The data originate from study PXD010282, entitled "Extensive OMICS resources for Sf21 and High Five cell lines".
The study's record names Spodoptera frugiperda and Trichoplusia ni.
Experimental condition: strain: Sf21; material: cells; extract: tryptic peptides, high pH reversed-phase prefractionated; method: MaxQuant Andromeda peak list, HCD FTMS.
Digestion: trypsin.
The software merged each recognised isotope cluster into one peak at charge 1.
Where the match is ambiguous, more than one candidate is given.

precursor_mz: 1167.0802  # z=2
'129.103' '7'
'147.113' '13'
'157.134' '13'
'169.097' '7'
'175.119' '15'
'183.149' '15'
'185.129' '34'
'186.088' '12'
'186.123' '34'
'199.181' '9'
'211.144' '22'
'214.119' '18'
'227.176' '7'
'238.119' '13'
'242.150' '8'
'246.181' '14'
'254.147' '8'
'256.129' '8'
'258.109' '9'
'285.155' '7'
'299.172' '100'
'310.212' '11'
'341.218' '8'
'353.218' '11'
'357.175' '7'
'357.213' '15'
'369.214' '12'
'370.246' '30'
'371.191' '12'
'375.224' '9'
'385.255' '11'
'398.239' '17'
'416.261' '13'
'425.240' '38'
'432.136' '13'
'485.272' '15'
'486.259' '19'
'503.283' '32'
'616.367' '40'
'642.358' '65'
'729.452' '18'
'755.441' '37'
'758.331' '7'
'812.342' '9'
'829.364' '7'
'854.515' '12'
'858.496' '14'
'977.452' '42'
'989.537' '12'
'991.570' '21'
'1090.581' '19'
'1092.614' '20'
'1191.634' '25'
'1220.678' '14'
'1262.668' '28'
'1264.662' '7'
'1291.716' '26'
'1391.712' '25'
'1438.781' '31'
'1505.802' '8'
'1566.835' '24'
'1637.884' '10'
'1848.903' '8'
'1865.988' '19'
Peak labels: 147.113 y1, 246.181 y2, 375.224 y3, 503.283 y4, 616.367 y5, 729.452 y6, 858.496 y7, 989.537 y8, 1090.581 y9, 1191.634 y10, 1262.668 y11, 1391.712 y12, 1848.903 y16, 185.129 b2, 299.172 b3, 398.239 b4, 485.272 b5, 829.364 b8, 129.103 y1-H2O, 357.213 y3-H2O, 486.259 y4-NH3, 812.342 b8-NH3, 157.134 a2, 370.246 a4, 186.088 int. AN, 186.123 int. NV-CO, 199.181 int. II-CO, 214.119 int. NV, 227.176 int. II, 242.150 int. IQ, 258.109 int. QE, 285.155 int. ANV, 357.175 int. QEV, 371.191 int. IQE, 432.136 int. SDND
Likeliest peptide: LANVSDNDLEATTMEIIQEVK - near certain
Modifications: none
Formula: C98H165N25O38S
Calculated mass: 2332.1468 Da
Precursor error: -0.4 ppm
Explained intensity: 55%
Bond coverage: 17 of 20
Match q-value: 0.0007
From protein: Phosphoacetylglucosamine mutase (LOC118270446, A0A9R0EXN3)
Species: Spodoptera frugiperda
Neutral mass: 2332.146 Da